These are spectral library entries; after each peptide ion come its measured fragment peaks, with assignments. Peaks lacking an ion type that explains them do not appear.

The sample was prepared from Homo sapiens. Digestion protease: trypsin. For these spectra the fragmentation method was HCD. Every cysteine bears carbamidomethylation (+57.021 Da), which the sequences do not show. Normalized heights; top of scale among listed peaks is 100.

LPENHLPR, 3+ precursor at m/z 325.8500
- 110.07: 32% [immonium H]
- 175.12: 62% [y_1]
- 183.15: 49% [a_2]
- 211.15: 25% [b_2]
- 253.15: 7% [y_4-NH3^2]
- 255.15: 11% [y_2-NH3]
- 272.17: 100% [y_2]
- 341.15: 12% [internal PEN]
- 385.26: 43% [y_3]
- 431.73: 9% [y_7^2]
- 478.21: 10% [internal PENH]
- 522.32: 21% [y_4]
- 591.30: 23% [b_5]
- 636.37: 45% [y_5]
- 747.39: 6% [y_6-H2O]
- 765.41: 36% [y_6]
Estimated confidence: 0.90

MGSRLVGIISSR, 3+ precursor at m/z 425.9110
- 104.05: 48% [immonium M]
- 112.09: 8% [immonium R-NH3]
- 158.09: 9% [y_1-NH3]
- 175.12: 41% [y_1]
- 245.12: 8% [y_2-NH3]
- 262.15: 10% [y_2]
- 332.15: 9% [y_3-NH3]
- 349.18: 51% [y_3]
- 462.26: 54% [y_4]
- 544.33: 10% [y_10^2]
- 545.28: 8% [b_5]
- 563.84: 9% [y_11-H2O^2]
- 572.84: 100% [y_11^2]
- 575.35: 4% [y_5]
- 701.37: 32% [b_7]
- 731.44: 5% [y_7]
- 786.46: 15% [a_8]
- 814.46: 14% [b_8]
Estimated confidence: 0.99

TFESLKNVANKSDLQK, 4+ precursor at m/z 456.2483
- 120.08: 41% [immonium F]
- 129.10: 54% [y_1-H2O]
- 130.09: 18% [y_1-NH3]
- 147.11: 31% [y_1]
- 221.13: 100% [a_2]
- 231.11: 21% [b_2-H2O]
- 249.12: 32% [b_2]
- 258.14: 5% [y_2-NH3]
- 259.11: 4% [internal FE-H2O]
- 275.17: 4% [y_2]
- 277.12: 12% [internal FE]
- 359.71: 4% [y_6^2]
- 388.26: 12% [y_3]
- 416.73: 5% [y_7^2]
- 452.25: 11% [y_8^2]
- 482.28: 13% [y_13^3]
- 501.78: 4% [y_9^2]
- 503.28: 9% [y_4]
- 525.29: 20% [y_14^3]
- 558.80: 10% [y_10^2]
- 572.30: 5% [y_5-H2O]
- 574.31: 21% [y_15^3]
- 590.31: 29% [y_5]
- 622.85: 13% [y_11^2]
- 679.39: 5% [y_12^2]
- 714.39: 6% [y_13-NH3^2]
- 718.41: 9% [y_6]
- 722.91: 17% [y_13^2]
- 787.43: 5% [y_14^2]
- 832.45: 13% [y_7]
- 903.49: 8% [y_8]
Estimated confidence: 0.99

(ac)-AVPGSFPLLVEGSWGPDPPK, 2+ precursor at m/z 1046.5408
- 120.08: 9% [immonium F]
- 129.10: 7% [y_1-H2O]
- 130.09: 4% [y_1-NH3]
- 147.11: 9% [y_1]
- 155.08: 20% [internal PG]
- 183.15: 9% [internal PL-CO]
- 197.13: 4% [internal VP]
- 211.14: 11% [internal PL]
- 213.12: 5% [b_2]
- 224.10: 37% [internal PGS-H2O]
- 242.11: 33% [internal PGS]
- 244.16: 12% [y_2]
- 310.18: 5% [b_3]
- 323.21: 5% [y_3-H2O]
- 324.23: 8% [internal PLL]
- 341.22: 100% [y_3]
- 367.20: 5% [b_4]
- 389.18: 25% [internal PGSF]
- 423.30: 5% [internal PLLV]
- 436.22: 13% [b_5-H2O]
- 486.24: 4% [internal PGSFP]
- 553.30: 6% [y_5]
- 583.29: 9% [b_6-H2O]
- 599.32: 10% [internal PGSFPL]
- 610.32: 14% [y_6]
- 746.39: 11% [y_14^2]
- 796.40: 6% [y_7]
- 819.92: 4% [y_15^2]
- 883.42: 6% [y_8]
- 931.47: 6% [y_18-H2O^2]
- 940.47: 55% [y_18^2]
- 990.02: 4% [y_19^2]
- 1069.49: 24% [y_10]
- 1168.56: 24% [y_11]
- 1281.65: 14% [y_12]
- 1491.79: 50% [y_14]
Estimated confidence: 0.99